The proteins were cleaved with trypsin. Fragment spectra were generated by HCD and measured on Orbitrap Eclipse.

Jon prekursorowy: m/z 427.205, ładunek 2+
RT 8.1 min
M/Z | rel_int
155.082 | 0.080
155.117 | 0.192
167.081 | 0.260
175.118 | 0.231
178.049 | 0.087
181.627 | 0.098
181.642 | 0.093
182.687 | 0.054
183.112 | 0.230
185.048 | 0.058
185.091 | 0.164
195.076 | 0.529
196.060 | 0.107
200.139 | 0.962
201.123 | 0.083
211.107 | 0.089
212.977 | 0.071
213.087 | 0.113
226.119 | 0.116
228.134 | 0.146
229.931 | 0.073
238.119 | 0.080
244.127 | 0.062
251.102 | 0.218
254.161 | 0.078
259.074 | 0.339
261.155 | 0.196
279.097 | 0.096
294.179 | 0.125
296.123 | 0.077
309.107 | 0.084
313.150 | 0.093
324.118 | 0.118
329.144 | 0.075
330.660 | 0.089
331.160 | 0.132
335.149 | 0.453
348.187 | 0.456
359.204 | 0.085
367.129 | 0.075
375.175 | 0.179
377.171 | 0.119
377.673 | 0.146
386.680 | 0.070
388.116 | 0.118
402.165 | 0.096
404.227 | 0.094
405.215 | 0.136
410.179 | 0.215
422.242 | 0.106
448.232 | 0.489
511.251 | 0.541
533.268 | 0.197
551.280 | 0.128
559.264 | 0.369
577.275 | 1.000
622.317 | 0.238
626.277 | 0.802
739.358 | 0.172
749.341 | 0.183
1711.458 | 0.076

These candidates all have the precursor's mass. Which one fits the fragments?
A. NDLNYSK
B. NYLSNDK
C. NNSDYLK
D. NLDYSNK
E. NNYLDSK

D fits best. b and y ions with a match: 2 for A, 1 for B, 1 for C, 6 for D and 1 for E.

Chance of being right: 99%
Fragment ions: {"261.155": "y2", "348.187": "y3", "511.251": "y4", "626.277": "y5", "739.358": "y6", "228.134": "b2", "244.127": "y2-NH3", "331.160": "y3-NH3", "211.107": "b2-NH3", "200.139": "a2"}